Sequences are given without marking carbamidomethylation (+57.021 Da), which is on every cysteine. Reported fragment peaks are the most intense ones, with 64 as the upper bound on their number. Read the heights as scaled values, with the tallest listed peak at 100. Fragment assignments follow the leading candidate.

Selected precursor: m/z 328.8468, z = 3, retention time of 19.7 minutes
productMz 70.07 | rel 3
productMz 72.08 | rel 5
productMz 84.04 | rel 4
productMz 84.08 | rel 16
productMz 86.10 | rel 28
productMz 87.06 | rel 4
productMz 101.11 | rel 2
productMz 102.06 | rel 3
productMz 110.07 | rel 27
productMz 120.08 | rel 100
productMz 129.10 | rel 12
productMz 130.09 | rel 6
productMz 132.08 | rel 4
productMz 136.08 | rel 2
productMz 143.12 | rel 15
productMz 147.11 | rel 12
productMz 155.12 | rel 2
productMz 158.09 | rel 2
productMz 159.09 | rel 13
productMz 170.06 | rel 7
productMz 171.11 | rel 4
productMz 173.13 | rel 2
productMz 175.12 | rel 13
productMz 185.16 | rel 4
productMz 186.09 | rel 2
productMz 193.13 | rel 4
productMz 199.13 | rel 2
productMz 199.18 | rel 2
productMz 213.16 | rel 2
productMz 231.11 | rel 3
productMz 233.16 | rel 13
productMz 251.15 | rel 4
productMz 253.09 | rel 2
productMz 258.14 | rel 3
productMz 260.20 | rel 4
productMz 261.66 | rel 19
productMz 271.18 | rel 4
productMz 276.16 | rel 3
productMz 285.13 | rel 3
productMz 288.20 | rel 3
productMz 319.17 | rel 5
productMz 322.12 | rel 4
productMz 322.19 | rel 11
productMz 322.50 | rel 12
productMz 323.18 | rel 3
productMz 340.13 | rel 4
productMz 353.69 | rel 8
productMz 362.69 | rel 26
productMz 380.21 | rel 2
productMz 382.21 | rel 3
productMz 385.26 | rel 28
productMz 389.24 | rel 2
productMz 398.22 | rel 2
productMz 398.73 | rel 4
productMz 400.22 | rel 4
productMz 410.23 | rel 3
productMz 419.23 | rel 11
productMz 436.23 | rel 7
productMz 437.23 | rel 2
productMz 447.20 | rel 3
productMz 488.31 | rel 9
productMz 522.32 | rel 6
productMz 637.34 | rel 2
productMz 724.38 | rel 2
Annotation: 175.12 [y1 +R], 288.20 [y2 +I], 385.26 [y3 +P], 193.13 [y3²⁺], 522.32 [y4 +H], 261.66 [y4²⁺], 637.34 [y5 +D], 319.17 [y5²⁺], 724.38 [y6 +S], 362.69 [y6²⁺], 419.23 [y7²⁺ +L], 158.09 [y1-NH3], 271.18 [y2-NH3], 353.69 [y6-H2O²⁺], 410.23 [y7-H2O²⁺], 233.16 [a2], 253.09 [int(DH)], 322.12 [int(SDH-H2O)], 340.13 [int(SDH)], 70.07 [immonium P], 86.10 [immonium L/I], 110.07 [immonium H], 120.08 [immonium F]
Candidate sequences: {"FLSDHPIR": 0.99}
Molecular formula: C45H69N13O12 | Mass error: -0.3 ppm | Intensity explained: 61% | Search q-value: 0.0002 | Organism: Psylliodes chrysocephalus | Precursor neutral mass: 983.519 Da

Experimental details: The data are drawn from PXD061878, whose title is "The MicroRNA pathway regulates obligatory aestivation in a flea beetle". The material is from Psylliodes chrysocephalus. Recorded for this sample: material: whole body, adult females (pool of 4). Digestion of the proteins employed trypsin. Acquired on Q Exactive with HCD.